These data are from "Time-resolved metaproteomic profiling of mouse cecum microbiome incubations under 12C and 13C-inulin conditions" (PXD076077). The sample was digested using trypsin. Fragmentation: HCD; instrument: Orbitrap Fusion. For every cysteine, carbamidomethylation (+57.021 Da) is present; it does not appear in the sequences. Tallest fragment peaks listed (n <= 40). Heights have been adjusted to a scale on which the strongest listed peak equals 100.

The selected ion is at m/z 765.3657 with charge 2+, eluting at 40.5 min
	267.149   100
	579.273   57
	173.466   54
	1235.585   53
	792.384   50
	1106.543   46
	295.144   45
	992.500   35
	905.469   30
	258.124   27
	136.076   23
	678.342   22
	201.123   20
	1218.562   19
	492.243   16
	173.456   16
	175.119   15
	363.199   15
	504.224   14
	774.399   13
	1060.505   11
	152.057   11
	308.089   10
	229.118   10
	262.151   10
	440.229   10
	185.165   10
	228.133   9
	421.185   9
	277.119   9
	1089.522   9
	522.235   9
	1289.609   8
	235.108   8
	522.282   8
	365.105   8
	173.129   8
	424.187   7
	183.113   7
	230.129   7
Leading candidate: FFENSLNVSETSR (0.99)
Formula: C66H100N18O24 | Monoisotopic mass: 1528.7158 Da | Precursor mass error: +0.7 ppm | Share of listed intensity explained: 69% | Cleavages seen: 11 of 12 | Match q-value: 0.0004
Peak assignments: y(1) +R (175.119) | y(2) +S (262.151) | y(3) +T (363.199) | y(4) +E (492.243) | y(5) +S (579.273) | y(6) +V (678.342) | y(7) +N (792.384) | y(8) +L (905.469) | y(9) +S (992.500) | y(10) +N (1106.543) | y(11) +E (1235.585) | b(2) +FF (295.144) | b(3) +E (424.187) | y(10)-NH3 (1089.522) | y(11)-NH3 (1218.562) | a(2) (267.149) | internal-SL-CO (173.129) | internal-SL-H2O (183.113) | internal-SL (201.123) | internal-LN (228.133) | internal-FE (277.119)